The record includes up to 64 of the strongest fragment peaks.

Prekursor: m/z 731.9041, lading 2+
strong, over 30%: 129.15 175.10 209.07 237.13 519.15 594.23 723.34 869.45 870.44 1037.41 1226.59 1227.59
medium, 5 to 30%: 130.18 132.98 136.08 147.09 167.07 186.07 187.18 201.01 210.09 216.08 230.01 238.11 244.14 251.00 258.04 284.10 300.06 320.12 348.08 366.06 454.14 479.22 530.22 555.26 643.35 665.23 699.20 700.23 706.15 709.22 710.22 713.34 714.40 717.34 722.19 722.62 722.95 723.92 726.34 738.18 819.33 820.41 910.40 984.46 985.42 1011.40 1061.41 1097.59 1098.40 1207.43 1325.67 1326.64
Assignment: HVEIDPEIQKVR
Estimated confidence: high
Alternatives: n/a
Modified residues: none; Molecular formula: C64H107N19O20; Theoretical neutral mass: 1461.7940 Da; Mass error: -0.2 ppm; Matched intensity: 51%; Bonds covered: 9 of 11; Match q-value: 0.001; Protein: Keratin, type II cytoskeletal 4 (KRT4, P19013); Order taken from the database: P6-E7, K10-V11
Interpreted peaks: 175.10 is y1 | 209.07 is a2 | 237.13 is b2 | 348.08 is b3-18 | 366.06 is b3 | 479.22 is b4 | 530.22 is y4 | 594.23 is b5 | 643.35 is y5 | 722.95 is prec-18^2 | 820.41 is b7 | 869.45 is y7 | 870.44 is y7 M+1 | 984.46 is y8 | 985.42 is y8 M+1 | 1061.41 is b9 | 1097.59 is y9 | 1098.40 is y9 M+1 | 1226.59 is y10 | 1227.59 is y10 M+1 | 1325.67 is y11 | 1326.64 is y11 M+1

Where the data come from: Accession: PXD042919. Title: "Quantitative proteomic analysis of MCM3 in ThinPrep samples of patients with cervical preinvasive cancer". The specimen is from Homo sapiens. Sample details: material: cervical cytology cells (ThinPrep liquid-based sample); method: Orbitrap Fusion Lumos, DDA. Enzyme used for proteolysis: trypsin. The fragment scans are low resolution (about ±0.5 m/z).